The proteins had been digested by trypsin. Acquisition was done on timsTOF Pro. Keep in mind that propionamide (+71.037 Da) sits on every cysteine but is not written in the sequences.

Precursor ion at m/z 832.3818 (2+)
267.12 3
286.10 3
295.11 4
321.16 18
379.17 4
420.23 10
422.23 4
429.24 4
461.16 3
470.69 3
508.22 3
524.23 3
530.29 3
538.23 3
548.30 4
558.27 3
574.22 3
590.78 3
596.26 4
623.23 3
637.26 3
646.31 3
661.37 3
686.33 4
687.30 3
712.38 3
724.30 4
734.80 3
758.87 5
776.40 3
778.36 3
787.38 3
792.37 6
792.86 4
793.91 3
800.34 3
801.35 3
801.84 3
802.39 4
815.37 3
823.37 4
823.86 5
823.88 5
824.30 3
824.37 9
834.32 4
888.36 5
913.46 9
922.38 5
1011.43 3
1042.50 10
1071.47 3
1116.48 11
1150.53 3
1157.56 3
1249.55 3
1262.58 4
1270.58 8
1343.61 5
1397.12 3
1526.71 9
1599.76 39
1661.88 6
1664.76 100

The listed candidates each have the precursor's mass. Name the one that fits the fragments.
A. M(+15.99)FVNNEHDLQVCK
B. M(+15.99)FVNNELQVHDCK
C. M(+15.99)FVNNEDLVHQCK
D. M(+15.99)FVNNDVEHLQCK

A = M(+15.99)FVNNEHDLQVCK. b and y ions matched: 14 for A, 8 for B, 8 for C and 7 for D.

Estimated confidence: very strong
Labelled peaks: 321.16 is y2+ +CK, 420.23 is y3+ +V, 548.30 is y4+ +Q, 661.37 is y5+ +L, 776.40 is y6+ +D, 913.46 is y7+ +H, 1042.50 is y8+ +E, 1270.58 is y10+ +NN, 758.87 is y12++ +FV, 295.11 is b2+ +M(+15.99)F, 508.22 is b4+ +VN, 888.36 is b7+ +NEH, 1116.48 is b9+ +DL, 1343.61 is b11+ +QV, 558.27 is b5-CH4SO+, 824.37 is b7-CH4SO+, 823.37 is parent-H2O++, 823.86 is parent-NH3++, 823.88 is parent-H2O++ iso1